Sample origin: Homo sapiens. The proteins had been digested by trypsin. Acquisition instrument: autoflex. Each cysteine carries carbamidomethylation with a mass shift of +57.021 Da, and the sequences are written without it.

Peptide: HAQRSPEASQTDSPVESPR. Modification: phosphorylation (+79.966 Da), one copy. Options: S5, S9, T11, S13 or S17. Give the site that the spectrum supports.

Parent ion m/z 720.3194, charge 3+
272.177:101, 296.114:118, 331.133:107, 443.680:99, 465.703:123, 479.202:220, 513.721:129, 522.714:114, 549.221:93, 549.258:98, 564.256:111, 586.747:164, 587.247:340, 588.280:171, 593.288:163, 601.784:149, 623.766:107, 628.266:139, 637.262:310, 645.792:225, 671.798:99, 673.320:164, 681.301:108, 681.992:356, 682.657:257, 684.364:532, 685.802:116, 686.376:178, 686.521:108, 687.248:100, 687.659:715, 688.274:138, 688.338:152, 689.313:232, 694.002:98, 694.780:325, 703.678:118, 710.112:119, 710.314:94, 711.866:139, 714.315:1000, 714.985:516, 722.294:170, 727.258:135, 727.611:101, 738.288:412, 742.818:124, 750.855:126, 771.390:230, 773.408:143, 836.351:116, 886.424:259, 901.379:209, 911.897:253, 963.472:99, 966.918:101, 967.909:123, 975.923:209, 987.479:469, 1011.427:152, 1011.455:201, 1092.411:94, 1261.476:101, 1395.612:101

Site assignment: S5 (HAQRS(ph)PEASQTDSPVESPR). S5 fits b7²⁺ at 443.680, b8²⁺ at 479.202 and y11²⁺ at 601.784; the alternative, S9, fails to. Modification at S5 explains b8²⁺ at 479.202, b10²⁺ at 586.747 and y9 at 987.479; modification at T11 does not. What is seen for b11²⁺ at 637.262, b12²⁺ at 694.780 and y9 at 987.479 fits S5 and does not fit S13.

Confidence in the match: very high, 99%
Fragment ions: 714.315 precursor-H2O³⁺ | 687.659 precursor-H3PO4³⁺ | 684.364 y6 | 987.479 y9 | 738.288 b13²⁺ | 694.780 b12²⁺ | 637.262 b11²⁺ | 886.424 y8 | 911.897 y16²⁺ | 689.313 b13-H3PO4²⁺ | 771.390 y7 | 645.792 b12-H3PO4²⁺ | 479.202 b8²⁺ | 975.923 y17²⁺ | 1011.455 y18²⁺ | 588.280 b11-H3PO4²⁺ | 586.747 b10²⁺ | 601.784 y11²⁺ | 628.266 b11-H2O²⁺ | 513.721 b9-H2O²⁺ | 836.351 b15²⁺ | 522.714 b9²⁺ | 966.918 y17-H2O²⁺ | 443.680 b7²⁺ | 549.258 y10-H2O²⁺